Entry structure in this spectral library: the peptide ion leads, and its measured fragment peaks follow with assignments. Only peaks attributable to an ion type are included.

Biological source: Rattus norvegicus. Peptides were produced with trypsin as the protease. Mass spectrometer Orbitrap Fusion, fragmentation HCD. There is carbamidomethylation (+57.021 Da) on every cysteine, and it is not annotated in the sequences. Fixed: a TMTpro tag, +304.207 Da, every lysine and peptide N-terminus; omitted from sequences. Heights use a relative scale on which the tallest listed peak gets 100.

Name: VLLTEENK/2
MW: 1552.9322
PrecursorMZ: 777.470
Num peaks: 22
305.214 71 whole tag
376.288 38 a1
404.283 100 b1
451.320 55 y1
489.372 6 a2
517.367 63 b2
565.363 27 y2
602.456 5 a3
630.451 38 b3
694.405 19 y3
731.499 13 b4
768.468 4 prec-18(2+)
768.963 4 prec-17(2+)
805.436 5 y4-18
823.447 13 y4
842.529 4 b5-18
860.541 17 b5
924.495 28 y5
989.583 12 b6
1037.578 18 y6
1103.621 6 b7
1150.663 23 y7
Probability correct: 99%

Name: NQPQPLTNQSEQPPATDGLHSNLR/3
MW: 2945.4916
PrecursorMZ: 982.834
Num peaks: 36
175.119 7 y1
183.149 12 internal PL-28
211.144 7 internal PL
216.098 6 internal TN
226.119 18 internal QP
243.109 9 internal NQ
294.181 9 internal PLT-18
305.214 8 whole tag
312.192 10 internal PLT
344.156 6 internal TNQ
419.257 29 b1
426.234 7 internal PLTN
482.224 5 internal PPATD
489.278 16 y4
519.321 11 a2
547.316 84 b2
554.293 9 internal PLTNQ
581.801 6 y11-18(2+)
590.807 21 y11(2+)
626.336 15 y5
630.327 5 y12-18(2+)
639.333 43 y12(2+)
644.368 4 b3
744.432 17 a4
755.400 8 b4-17
772.427 100 b4
796.442 49 y7
911.469 8 y8
1012.513 12 y9
1083.551 7 y10
1083.610 11 b7
1180.605 28 y11
1259.649 5 y12-18
1260.642 5 y12-17
1277.658 55 y12
1534.760 5 y14
Probability correct: 99%